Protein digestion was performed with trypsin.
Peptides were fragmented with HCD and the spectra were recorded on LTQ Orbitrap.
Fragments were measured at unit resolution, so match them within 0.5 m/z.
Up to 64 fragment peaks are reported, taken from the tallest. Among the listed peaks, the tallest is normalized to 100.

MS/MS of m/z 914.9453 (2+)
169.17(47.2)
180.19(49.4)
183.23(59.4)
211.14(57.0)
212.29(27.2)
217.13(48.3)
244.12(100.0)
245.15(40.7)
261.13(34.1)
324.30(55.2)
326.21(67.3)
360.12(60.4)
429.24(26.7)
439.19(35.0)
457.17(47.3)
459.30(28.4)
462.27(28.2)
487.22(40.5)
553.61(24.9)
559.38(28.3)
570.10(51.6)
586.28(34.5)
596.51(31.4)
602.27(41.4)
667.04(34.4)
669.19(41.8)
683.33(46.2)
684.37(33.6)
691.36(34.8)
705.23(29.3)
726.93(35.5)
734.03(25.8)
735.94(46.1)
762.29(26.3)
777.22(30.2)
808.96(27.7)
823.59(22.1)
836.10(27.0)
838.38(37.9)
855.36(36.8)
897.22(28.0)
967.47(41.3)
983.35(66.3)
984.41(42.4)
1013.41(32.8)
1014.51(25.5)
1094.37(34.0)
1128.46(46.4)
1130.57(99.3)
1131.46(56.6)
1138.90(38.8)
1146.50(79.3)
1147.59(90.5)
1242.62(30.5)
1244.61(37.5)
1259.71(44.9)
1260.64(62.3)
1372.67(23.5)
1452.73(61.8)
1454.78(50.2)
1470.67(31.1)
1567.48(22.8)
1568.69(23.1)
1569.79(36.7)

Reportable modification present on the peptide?
Yes. To be listed: dioxidation on W13.

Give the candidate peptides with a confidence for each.
LMDPLLYEYAGTW[+31.9898]PK
Estimated confidence: fairly confident
Other possibilities: -

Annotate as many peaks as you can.
- y(2), 244.12
- y(9), 1146.50
- y(8), 983.35
- b(3), 360.12
- a(2), 217.13
- b(4), 457.17
- b(6), 683.33
- y(10), 1259.71
- y(8) 13C, 984.41
- b(4)-H2O, 439.19
- y(6), 691.36
- y(3), 462.27
- a(4), 429.24
- y(11), 1372.67

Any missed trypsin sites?
None.

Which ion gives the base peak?
The peak at m/z 244.12 is y(2): the last 2 residues (PK), charge 1+.

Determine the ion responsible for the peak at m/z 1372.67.
That's y(11) at m/z 1372.67, in other words the last 11 residues (LLYEYAGTWPK), charge 1+.

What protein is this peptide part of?
Vitellogenin 6 precursor (vtg6, A0A8M1NG90), residues 83 to 97 (shared; other genes: 4).